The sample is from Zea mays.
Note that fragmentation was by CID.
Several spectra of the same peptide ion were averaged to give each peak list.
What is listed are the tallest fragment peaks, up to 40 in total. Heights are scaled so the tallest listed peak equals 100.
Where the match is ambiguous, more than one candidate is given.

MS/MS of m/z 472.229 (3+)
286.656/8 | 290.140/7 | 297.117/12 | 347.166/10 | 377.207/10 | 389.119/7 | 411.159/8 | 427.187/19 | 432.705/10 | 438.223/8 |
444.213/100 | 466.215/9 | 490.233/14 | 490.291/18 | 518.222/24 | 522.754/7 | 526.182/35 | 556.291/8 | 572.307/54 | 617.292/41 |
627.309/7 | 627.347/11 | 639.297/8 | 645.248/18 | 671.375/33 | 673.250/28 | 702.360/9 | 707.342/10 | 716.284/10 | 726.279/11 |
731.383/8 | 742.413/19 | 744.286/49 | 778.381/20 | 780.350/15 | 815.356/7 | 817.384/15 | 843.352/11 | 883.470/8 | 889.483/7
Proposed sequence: HSDADFAVKPGDR (near certain)
Modifications: none; Formula: C60H91N19O21; Intensity explained: 64%
Peaks accounted for: 286.656 [y5^2], 290.140 [y2], 347.166 [y3], 389.119 [int SDAD], 411.159 [b4], 427.187 [y4-NH3], 444.213 [y4], 466.215 [precursor-H2O^3], 526.182 [b5], 572.307 [y5], 639.297 [y12^2], 645.248 [a6], 671.375 [y6], 673.250 [b6], 716.284 [a7], 726.279 [b7-H2O], 742.413 [y7], 744.286 [b7], 815.356 [a8], 843.352 [b8], 889.483 [y8]